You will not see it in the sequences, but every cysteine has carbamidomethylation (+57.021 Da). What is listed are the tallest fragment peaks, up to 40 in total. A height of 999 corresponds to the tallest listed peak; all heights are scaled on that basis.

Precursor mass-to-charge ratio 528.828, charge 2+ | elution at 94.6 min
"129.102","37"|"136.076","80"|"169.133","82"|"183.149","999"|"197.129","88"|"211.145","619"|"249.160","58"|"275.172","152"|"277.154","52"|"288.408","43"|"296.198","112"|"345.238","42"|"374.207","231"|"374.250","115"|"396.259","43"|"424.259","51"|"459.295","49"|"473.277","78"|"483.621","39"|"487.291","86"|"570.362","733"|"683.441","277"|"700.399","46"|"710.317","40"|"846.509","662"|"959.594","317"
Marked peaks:
275.172: y3 +GAK
570.362: y6 +PVV
683.441: y7 +L
846.509: y8 +Y
959.594: y9 +L
211.145: b2 +PL
374.207: b3 +Y
487.291: b4 +L
129.102: y1-H2O
183.149: a2
459.295: a4
169.133: int(PV-CO)
197.129: int(PV)
249.160: int(LY-CO)
277.154: int(LY)
296.198: int(PVV)
424.259: int(PVVGA)
473.277: int(YLPV)
136.076: imm Y
Possible peptides: {"PLYLPVVGAK": "secure"}
PTMs: none | Calculated mass: 1055.6379 Da | Backbone bonds with an ion: 5 of 9 | Protein match: Vitellogenin-6 (BV898_04117, A0A1W0X3L9) | Position in protein: 1245-1254 | Taxon: Hypsibius exemplaris | Measured neutral mass: 1055.641 Da | Peptide ends: one end was not made by the enzyme

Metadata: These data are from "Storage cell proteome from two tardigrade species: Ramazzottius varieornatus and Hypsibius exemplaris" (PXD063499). The study covers Ramazzottius varieornatus and Hypsibius exemplaris. Storage cells from 100 starved adults per replicate isolated in HBSS, filtered (35 µm), processed with iST kit (lysis, trypsin digestion); nanoLC C18 120 min gradient, Orbitrap Exploris 480 with FAIMS (CV -45/-60), DDA HCD. Conditions of this sample: material: storage cells; treatment: starved 48 h. Digestion protease: trypsin. Fragment spectra were generated by HCD and measured on Orbitrap Exploris 480.